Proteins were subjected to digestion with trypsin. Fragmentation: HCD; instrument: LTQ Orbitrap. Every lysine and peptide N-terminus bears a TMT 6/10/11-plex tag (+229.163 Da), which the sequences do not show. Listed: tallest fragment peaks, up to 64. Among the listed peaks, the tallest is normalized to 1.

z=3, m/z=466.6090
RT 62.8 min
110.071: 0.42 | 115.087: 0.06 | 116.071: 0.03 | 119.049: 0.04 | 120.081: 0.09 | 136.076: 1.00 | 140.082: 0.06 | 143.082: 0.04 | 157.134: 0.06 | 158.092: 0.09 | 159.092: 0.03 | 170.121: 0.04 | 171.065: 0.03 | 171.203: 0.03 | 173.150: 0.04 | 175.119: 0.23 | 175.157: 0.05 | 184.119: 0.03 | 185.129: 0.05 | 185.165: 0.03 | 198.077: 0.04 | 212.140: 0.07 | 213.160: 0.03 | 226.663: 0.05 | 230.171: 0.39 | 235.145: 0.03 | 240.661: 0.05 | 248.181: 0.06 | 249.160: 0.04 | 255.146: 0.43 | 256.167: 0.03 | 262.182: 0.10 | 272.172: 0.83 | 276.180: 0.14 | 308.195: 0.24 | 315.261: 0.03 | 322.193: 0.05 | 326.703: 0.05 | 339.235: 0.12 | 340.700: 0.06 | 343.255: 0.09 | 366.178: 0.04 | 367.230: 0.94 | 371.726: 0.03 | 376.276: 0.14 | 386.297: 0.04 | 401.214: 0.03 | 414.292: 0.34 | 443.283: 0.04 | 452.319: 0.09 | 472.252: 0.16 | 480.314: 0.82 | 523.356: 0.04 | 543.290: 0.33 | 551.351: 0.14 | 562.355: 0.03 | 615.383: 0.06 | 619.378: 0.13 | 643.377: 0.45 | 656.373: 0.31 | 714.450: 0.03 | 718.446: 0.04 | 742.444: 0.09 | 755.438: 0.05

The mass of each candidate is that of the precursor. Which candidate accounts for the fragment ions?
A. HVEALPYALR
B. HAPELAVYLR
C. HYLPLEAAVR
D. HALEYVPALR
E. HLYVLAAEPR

Answer: E (HLYVLAAEPR). The b and y ions that match come to 3 for A, 3 for B, 6 for C, 6 for D and 15 for E.

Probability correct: 99%
Ions assigned: 136.076: Y immonium, 367.230: b1+, 272.172: y2+, 480.314: b2+, 643.377: b3+, 255.146: y2-NH3+, 110.071: H immonium, 230.171: cleaved tag, 543.290: y5+, 656.373: y6+, 175.119: y1+, 472.252: y4+, 339.235: a1+, 452.319: a2+, 742.444: b4+, 158.092: y1-NH3+, 615.383: a3+, 115.087: int(AA-CO), 157.134: int(LA-CO), 755.438: y7+, 240.661: b2++, 185.129: int(LA), 322.193: b3++, 143.082: int(AA), 371.726: b4++, 185.165: int(VL-CO), 401.214: y3+, 184.119: b1++, 213.160: int(VL), 714.450: a4+, 256.167: int(LAA)